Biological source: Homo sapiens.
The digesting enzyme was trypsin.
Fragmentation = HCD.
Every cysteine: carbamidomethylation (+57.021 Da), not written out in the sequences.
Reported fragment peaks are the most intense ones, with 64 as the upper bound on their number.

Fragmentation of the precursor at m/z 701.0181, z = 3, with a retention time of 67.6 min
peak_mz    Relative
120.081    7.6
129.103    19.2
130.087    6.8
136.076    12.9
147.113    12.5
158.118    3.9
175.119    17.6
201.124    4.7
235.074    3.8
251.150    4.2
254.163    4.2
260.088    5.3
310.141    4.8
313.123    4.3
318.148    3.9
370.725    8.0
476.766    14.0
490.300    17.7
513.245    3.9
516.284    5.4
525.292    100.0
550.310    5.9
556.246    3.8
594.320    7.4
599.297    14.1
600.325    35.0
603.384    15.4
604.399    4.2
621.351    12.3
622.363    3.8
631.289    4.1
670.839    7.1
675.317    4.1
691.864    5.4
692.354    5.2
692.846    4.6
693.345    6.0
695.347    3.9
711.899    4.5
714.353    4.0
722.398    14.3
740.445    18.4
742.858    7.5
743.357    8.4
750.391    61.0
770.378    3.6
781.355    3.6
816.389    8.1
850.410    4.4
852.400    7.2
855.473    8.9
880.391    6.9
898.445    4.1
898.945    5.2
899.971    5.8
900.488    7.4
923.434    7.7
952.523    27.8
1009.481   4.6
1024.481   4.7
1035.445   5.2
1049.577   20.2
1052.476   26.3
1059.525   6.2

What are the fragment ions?
  175.119 y1
  490.300 y4
  603.384 y5
  740.445 y6
  370.725 y6^2+
  855.473 y7
  952.523 y8
  476.766 y8^2+
  1049.577 y9
  525.292 y9^2+
  899.971 y16^2+
  600.325 y16^3+
  556.246 b5
  781.355 b7
  852.400 b8
  923.434 b9
  1052.476 b10
  516.284 y9-H2O^2+
  318.148 b6-H2O^2+
  1035.445 b10-NH3
  1024.481 a10
  695.347 p-NH3^3+
  251.150 internal HL
  254.163 internal PR
  310.141 internal PPD
  550.310 internal PRPQA
  621.351 internal PRPQAA

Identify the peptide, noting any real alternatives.
[Carbamyl]-SGDPRPQAAEPPDHLTITR, very strong, 99%